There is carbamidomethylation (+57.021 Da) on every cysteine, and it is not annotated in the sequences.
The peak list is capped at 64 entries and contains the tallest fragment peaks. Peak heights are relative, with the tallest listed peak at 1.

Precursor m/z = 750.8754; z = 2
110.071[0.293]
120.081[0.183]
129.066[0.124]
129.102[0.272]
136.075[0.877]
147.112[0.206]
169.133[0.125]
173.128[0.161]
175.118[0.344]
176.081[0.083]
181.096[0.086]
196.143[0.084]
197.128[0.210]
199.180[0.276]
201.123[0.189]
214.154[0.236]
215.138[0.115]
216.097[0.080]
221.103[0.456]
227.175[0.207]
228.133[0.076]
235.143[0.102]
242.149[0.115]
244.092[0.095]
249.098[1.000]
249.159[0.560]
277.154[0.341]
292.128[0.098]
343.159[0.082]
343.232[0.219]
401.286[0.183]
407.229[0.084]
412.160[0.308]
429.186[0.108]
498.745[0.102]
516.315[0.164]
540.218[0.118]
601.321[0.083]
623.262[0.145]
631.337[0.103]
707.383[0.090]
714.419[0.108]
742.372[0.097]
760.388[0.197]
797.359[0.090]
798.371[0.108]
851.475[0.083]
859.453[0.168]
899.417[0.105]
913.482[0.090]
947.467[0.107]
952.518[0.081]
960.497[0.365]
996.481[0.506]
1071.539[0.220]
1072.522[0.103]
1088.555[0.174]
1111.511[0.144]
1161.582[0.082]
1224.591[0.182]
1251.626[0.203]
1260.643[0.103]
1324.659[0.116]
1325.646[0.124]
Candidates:
* IYIDPTCSYQLK (prob. 0.99)
Elemental formula: C68H105N15O21S | Calculated monoisotopic mass: 1499.7330 Da | Matched intensity: 28% | Cleavages seen: 6 of 11 | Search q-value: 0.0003 | Protein: GPI inositol-deacylase (MEDL_9845, A0A8S3QJQ2) | Protein's organism: Mytilus edulis | Observed mass: 1499.736 Da | Order not fixed by the main ion series: I1-Y2, C7-L11
Fragment annotation: 129.102 y1-H2O | 136.075 imm Y | 147.112 y1 | 249.159 a2 | 277.154 b2 | 498.745 y8++ | 798.371 y6 | 899.417 y7 | 996.481 y8 | 1111.511 y9 | 1224.591 y10

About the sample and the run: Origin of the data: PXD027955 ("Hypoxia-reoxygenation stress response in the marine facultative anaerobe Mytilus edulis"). Origin (species): Mytilus edulis. Conditions of this sample: material: digestive gland mitochondria; extract: phosphoprotein enrichment; treatment: hypoxia-reoxygenation (10 min anoxia, 15 min reoxygenation). Digestion enzyme: trypsin. Recorded on Q Exactive.